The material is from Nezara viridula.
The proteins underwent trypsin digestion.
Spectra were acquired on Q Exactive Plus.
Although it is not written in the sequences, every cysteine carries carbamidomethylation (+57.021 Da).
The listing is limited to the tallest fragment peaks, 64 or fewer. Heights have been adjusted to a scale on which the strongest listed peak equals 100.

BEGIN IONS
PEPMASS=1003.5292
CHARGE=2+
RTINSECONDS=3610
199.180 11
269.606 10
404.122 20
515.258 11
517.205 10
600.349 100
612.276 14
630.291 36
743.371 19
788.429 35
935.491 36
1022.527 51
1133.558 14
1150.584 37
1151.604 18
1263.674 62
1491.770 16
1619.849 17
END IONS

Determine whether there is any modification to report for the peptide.
Modifications to report: none.

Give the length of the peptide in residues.
The peptide is 18 residues long.

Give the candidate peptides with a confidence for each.
LLCGADLLQSFSTPGLWK - 0.99

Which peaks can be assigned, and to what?
m/z 600.349: y5
m/z 788.429: y7
m/z 935.491: y8
m/z 1022.527: y9
m/z 1150.584: y10
m/z 1263.674: y11
m/z 1491.770: y13
m/z 1619.849: y15
m/z 515.258: b5
m/z 630.291: b6
m/z 743.371: b7
m/z 1133.558: y10-NH3
m/z 612.276: b6-H2O
m/z 199.180: a2
m/z 404.122: int(CGAD)

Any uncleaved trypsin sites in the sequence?
None.